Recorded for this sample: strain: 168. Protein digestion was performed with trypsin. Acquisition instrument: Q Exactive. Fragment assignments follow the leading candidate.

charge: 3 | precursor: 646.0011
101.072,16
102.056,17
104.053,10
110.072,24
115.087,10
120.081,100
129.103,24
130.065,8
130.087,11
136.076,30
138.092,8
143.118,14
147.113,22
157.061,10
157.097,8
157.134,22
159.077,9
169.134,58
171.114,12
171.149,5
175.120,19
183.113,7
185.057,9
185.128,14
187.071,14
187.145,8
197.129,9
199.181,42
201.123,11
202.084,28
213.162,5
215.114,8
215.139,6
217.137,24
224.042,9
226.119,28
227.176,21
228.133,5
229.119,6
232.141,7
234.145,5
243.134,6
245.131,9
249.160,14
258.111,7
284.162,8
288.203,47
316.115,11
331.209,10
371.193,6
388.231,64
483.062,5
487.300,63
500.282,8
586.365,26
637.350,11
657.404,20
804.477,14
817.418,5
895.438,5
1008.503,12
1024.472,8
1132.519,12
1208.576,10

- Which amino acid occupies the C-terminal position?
  Arginine (R).

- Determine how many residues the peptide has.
  Residues: 18.

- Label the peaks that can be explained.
  175.120: y1 +R, 232.141: y2 +G, 331.209: y3 +V, 388.231: y4 +G, 487.300: y5 +V, 586.365: y6 +V, 657.404: y7 +A, 804.477: y8 +F, 817.418: b7, 1132.519: b10 +GEE, 215.114: y2-NH3, 249.160: a2, 316.115: internal GEE, 101.072: imm Q, 102.056: imm E, 120.081: imm F, 136.076: imm Y

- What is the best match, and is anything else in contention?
  LYQNGQIGEEFAVVGVGR
Reliability: confident

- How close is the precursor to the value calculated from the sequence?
  Error in ppm: -1.8 (calculated m/z 646.0023).

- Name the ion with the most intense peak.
  m/z 120.081 is due to imm F, that is, the immonium ion of phenylalanine.

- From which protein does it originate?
  Glucose-6-phosphate 1-dehydrogenase (zwf, P54547), residues 32 to 49.